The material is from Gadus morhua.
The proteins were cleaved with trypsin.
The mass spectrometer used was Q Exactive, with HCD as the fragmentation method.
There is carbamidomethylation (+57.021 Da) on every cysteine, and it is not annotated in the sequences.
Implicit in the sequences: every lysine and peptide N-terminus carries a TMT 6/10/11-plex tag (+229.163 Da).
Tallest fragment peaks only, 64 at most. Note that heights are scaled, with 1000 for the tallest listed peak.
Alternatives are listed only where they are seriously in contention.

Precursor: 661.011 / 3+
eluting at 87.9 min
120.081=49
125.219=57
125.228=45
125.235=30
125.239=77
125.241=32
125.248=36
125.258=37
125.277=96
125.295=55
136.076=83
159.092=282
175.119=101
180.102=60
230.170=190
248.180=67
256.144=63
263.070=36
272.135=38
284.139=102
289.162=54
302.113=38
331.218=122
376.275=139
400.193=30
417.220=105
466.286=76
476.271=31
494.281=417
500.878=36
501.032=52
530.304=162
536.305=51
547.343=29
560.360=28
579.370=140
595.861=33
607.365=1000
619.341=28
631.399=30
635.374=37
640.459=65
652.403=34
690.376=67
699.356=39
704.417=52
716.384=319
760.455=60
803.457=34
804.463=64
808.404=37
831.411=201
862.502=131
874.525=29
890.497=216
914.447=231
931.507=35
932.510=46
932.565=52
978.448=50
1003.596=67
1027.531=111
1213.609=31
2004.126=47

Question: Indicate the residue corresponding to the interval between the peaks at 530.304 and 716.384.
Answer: The residue mass of tryptophan (W) is 186.079, which matches the gap of 186.080.

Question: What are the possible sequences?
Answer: {"TYLPWLM(ox)DWLQNR": "99%"}

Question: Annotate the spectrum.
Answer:
136.076	Imm-Y
159.092	Imm-W
175.119	y1
230.170	whole tag
256.144	internal-PW-28
263.070	internal-M(ox)D
272.135	y2-17
284.139	internal-PW
289.162	y2
302.113	internal-DW
331.218	b1
400.193	y3-17
417.220	y3
466.286	a2
476.271	b2-18
494.281	b2
530.304	y4
579.370	a3
607.365	b3
699.356	y5-17
704.417	b4
716.384	y5
831.411	y6
862.502	a5
890.497	b5
914.447	y7-64
978.448	y7
1027.531	y8-64
1213.609	y9-64
Likely also present: FGANAILGVSLAVCK (3+), giving y1 376.275, y2 536.305, b4 619.341, y3 635.374, b5 690.376, b6 803.457